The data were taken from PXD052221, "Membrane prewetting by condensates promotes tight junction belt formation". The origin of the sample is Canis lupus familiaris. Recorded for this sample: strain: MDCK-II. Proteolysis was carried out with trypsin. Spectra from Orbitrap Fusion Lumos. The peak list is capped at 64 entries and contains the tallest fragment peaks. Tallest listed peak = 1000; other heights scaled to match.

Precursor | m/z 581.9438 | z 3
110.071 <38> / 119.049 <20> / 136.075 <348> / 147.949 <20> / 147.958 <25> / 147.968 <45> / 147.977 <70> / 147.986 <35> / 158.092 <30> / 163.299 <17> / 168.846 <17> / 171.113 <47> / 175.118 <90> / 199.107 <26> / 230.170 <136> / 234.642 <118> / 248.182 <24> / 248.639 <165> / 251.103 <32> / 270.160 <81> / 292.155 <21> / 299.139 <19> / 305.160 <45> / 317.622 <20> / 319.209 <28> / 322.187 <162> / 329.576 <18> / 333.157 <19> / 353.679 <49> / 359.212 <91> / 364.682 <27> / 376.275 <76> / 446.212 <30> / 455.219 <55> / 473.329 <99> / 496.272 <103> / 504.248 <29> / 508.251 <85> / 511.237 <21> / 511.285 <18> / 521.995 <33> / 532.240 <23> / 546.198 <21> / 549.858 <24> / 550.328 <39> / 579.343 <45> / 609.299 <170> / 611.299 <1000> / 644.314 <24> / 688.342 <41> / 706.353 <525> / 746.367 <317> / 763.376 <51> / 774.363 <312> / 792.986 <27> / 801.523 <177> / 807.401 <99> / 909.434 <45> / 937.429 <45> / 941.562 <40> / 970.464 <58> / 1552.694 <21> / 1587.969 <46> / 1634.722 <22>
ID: [TMT6plex]-EHDYYTPTGEFR
Confidence in the match: 0.99
Alternative assignments: none
Mods: a TMT 6/10/11-plex tag on the N-terminus
Theoretical neutral mass: 1742.8103 Da
Share of listed intensity explained: 72%
Backbone bonds with an ion: 10 of 11
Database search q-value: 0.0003
Observed mass: 1742.810 Da
Order not shown by the fragments: G9-E10
Fragment ions:
110.071,imm(H)
136.075,imm(Y)
158.092,y1-NH3
171.113,internal TP-CO
175.118,y1
199.107,internal TP
230.170,cleaved tag
248.639,b2²⁺
305.160,y2-NH3
322.187,y2
353.679,y6²⁺
359.212,b1
496.272,b2
508.251,y4
532.240,internal PTGEF
609.299,y5
611.299,b3
688.342,y6-H2O
706.353,y6
746.367,a4
774.363,b4
807.401,y7
909.434,a5
937.429,b5
970.464,y8